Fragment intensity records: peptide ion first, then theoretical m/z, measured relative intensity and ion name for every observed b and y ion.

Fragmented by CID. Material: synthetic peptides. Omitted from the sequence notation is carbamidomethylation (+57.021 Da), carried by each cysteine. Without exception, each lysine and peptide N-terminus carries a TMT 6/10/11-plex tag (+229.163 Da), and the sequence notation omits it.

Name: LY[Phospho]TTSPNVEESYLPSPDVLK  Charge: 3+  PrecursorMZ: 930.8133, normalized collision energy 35
<peaks>
m/z=1806.840 relInt=60 label=b_13
m/z=1704.926 relInt=20 label=y_13
m/z=1693.756 relInt=20 label=b_12
m/z=1443.661 relInt=10 label=b_10
m/z=1347.772 relInt=20 label=y_10
m/z=1314.618 relInt=40 label=b_9
m/z=1260.740 relInt=30 label=y_9
m/z=1224.593 relInt=10 label=y_19^2
m/z=1185.575 relInt=110 label=b_8
m/z=1103.078 relInt=30 label=y_18^2
m/z=1097.677 relInt=150 label=y_8
m/z=1086.507 relInt=40 label=b_7
m/z=1052.554 relInt=20 label=y_17^2
m/z=1002.030 relInt=30 label=y_16^2
m/z=984.593 relInt=1000 label=y_7
m/z=972.464 relInt=20 label=b_6
m/z=958.514 relInt=30 label=y_15^2
m/z=909.988 relInt=510 label=y_14^2
m/z=887.540 relInt=160 label=y_6
m/z=875.411 relInt=130 label=b_5
m/z=852.966 relInt=70 label=y_13^2
m/z=803.432 relInt=40 label=y_12^2
m/z=800.508 relInt=160 label=y_5
m/z=788.379 relInt=50 label=b_4
m/z=738.911 relInt=30 label=y_11^2
m/z=703.455 relInt=40 label=y_4
m/z=687.332 relInt=50 label=b_3
m/z=674.390 relInt=40 label=y_10^2
m/z=630.874 relInt=20 label=y_9^2
m/z=588.428 relInt=50 label=y_3
m/z=586.284 relInt=30 label=b_2
m/z=549.342 relInt=100 label=y_8^2
m/z=492.800 relInt=120 label=y_7^2
m/z=489.360 relInt=60 label=y_2
m/z=444.274 relInt=20 label=y_6^2
m/z=400.758 relInt=30 label=y_5^2
m/z=376.276 relInt=140 label=y_1
m/z=343.254 relInt=30 label=b_1
m/z=294.718 relInt=10 label=y_3^2
</peaks>

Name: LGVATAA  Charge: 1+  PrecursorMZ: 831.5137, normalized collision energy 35
<peaks>
m/z=742.466 relInt=870 label=b_6
m/z=671.429 relInt=1000 label=b_5
m/z=570.381 relInt=890 label=b_4
m/z=499.344 relInt=830 label=b_3
m/z=400.276 relInt=450 label=b_2
m/z=343.254 relInt=220 label=b_1
</peaks>

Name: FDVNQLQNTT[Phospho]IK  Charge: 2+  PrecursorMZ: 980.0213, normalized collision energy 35
<peaks>
m/z=1583.767 relInt=20 label=b_11
m/z=1467.777 relInt=70 label=y_10
m/z=1368.709 relInt=30 label=y_9
m/z=1289.669 relInt=50 label=b_9
m/z=1188.621 relInt=60 label=b_8
m/z=1126.607 relInt=40 label=y_7
m/z=1074.578 relInt=100 label=b_7
m/z=946.520 relInt=160 label=b_6
m/z=885.464 relInt=1000 label=y_5
m/z=833.435 relInt=330 label=b_5
m/z=791.906 relInt=300 label=y_11^2
m/z=771.422 relInt=20 label=y_4
m/z=734.392 relInt=70 label=y_10^2
m/z=705.377 relInt=60 label=b_4
m/z=684.858 relInt=60 label=y_9^2
m/z=670.374 relInt=20 label=y_3
m/z=627.836 relInt=10 label=y_8^2
m/z=591.334 relInt=60 label=b_3
m/z=563.807 relInt=20 label=y_7^2
m/z=492.266 relInt=160 label=b_2
m/z=489.360 relInt=170 label=y_2
m/z=377.239 relInt=60 label=b_1
m/z=376.276 relInt=180 label=y_1
</peaks>

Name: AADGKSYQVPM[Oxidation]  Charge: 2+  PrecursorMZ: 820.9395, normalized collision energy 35
<peaks>
m/z=1378.773 relInt=140 label=b_9
m/z=1279.705 relInt=20 label=b_8
m/z=1154.608 relInt=90 label=y_8
m/z=1151.646 relInt=20 label=b_7
m/z=740.328 relInt=20 label=y_6
m/z=738.417 relInt=70 label=b_10^2
m/z=689.890 relInt=1000 label=b_9^2
m/z=640.356 relInt=320 label=b_8^2
m/z=576.327 relInt=10 label=b_7^2
m/z=487.271 relInt=160 label=b_3
m/z=263.106 relInt=50 label=y_2
</peaks>

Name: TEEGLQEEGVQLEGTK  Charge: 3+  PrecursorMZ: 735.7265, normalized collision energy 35
<peaks>
m/z=1429.701 relInt=59 label=b_11
m/z=1301.642 relInt=353 label=b_10
m/z=1202.574 relInt=147 label=b_9
m/z=1145.552 relInt=206 label=b_8
m/z=1016.510 relInt=412 label=b_7
m/z=1003.599 relInt=88 label=y_7
m/z=937.981 relInt=88 label=y_15^2
m/z=904.530 relInt=294 label=y_6
m/z=887.467 relInt=471 label=b_6
m/z=873.460 relInt=29 label=y_14^2
m/z=808.938 relInt=59 label=y_13^2
m/z=780.428 relInt=59 label=y_12^2
m/z=776.472 relInt=294 label=y_5
m/z=759.409 relInt=235 label=b_5
m/z=723.885 relInt=1000 label=y_11^2
m/z=663.387 relInt=706 label=y_4
m/z=659.856 relInt=265 label=y_10^2
m/z=646.325 relInt=294 label=b_4
m/z=595.335 relInt=88 label=y_9^2
m/z=589.303 relInt=59 label=b_3
m/z=534.345 relInt=971 label=y_3
m/z=530.814 relInt=88 label=y_8^2
m/z=502.303 relInt=59 label=y_7^2
m/z=477.323 relInt=353 label=y_2
m/z=460.260 relInt=59 label=b_2
m/z=452.769 relInt=88 label=y_6^2
m/z=376.276 relInt=765 label=y_1
m/z=331.218 relInt=59 label=b_1
</peaks>

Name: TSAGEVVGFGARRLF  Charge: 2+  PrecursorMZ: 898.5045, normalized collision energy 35
<peaks>
m/z=1465.791 relInt=32 label=y_14
m/z=1378.759 relInt=32 label=y_13
m/z=1361.737 relInt=86 label=b_12
m/z=1307.722 relInt=32 label=y_12
m/z=1250.700 relInt=11 label=y_11
m/z=1205.636 relInt=43 label=b_11
m/z=1134.599 relInt=32 label=b_10
m/z=1121.658 relInt=204 label=y_10
m/z=1077.578 relInt=65 label=b_9
m/z=1022.589 relInt=21 label=y_9
m/z=930.509 relInt=75 label=b_8
m/z=923.521 relInt=54 label=y_8
m/z=873.488 relInt=161 label=b_7
m/z=866.500 relInt=1000 label=y_7
m/z=815.965 relInt=495 label=b_14^2
m/z=774.419 relInt=194 label=b_6
m/z=759.423 relInt=419 label=b_13^2
m/z=733.399 relInt=409 label=y_14^2
m/z=719.431 relInt=43 label=y_6
m/z=689.883 relInt=86 label=y_13^2
m/z=681.372 relInt=86 label=b_12^2
m/z=675.351 relInt=333 label=b_5
m/z=662.410 relInt=65 label=y_5
m/z=654.365 relInt=32 label=y_12^2
m/z=625.854 relInt=21 label=y_11^2
m/z=591.373 relInt=32 label=y_4
m/z=561.333 relInt=54 label=y_10^2
m/z=546.308 relInt=86 label=b_4
m/z=489.287 relInt=65 label=b_3
m/z=435.271 relInt=86 label=y_3
m/z=418.250 relInt=54 label=b_2
m/z=331.218 relInt=43 label=b_1
m/z=279.170 relInt=11 label=y_2
</peaks>

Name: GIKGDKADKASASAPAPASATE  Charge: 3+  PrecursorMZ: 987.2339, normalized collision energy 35
<peaks>
m/z=1487.790 relInt=130 label=y_14
m/z=1472.904 relInt=110 label=b_8
m/z=1357.877 relInt=20 label=b_7
m/z=1356.297 relInt=50 label=b_20^2
m/z=1320.778 relInt=70 label=b_19^2
m/z=1286.840 relInt=10 label=b_6
m/z=1280.713 relInt=20 label=y_20^2
m/z=1277.262 relInt=170 label=b_18^2
m/z=1241.744 relInt=20 label=b_17^2
m/z=1193.217 relInt=1000 label=b_16^2
m/z=1157.699 relInt=80 label=b_15^2
m/z=1109.172 relInt=640 label=b_14^2
m/z=1102.084 relInt=30 label=y_19^2
m/z=1073.573 relInt=230 label=y_18^2
m/z=1059.495 relInt=60 label=y_12
m/z=1030.138 relInt=130 label=b_12^2
m/z=1016.060 relInt=210 label=y_17^2
m/z=994.619 relInt=60 label=b_11^2
m/z=951.103 relInt=70 label=b_10^2
m/z=929.582 relInt=430 label=b_5
m/z=915.585 relInt=90 label=b_9^2
m/z=901.426 relInt=30 label=y_10
m/z=814.555 relInt=80 label=b_4
m/z=757.534 relInt=40 label=b_3
m/z=744.399 relInt=60 label=y_14^2
m/z=743.357 relInt=180 label=y_8
m/z=736.956 relInt=800 label=b_8^2
m/z=679.442 relInt=20 label=b_7^2
m/z=646.304 relInt=20 label=y_7
m/z=643.924 relInt=30 label=b_6^2
m/z=575.267 relInt=260 label=y_6
m/z=465.295 relInt=90 label=b_5^2
m/z=400.276 relInt=10 label=b_2
</peaks>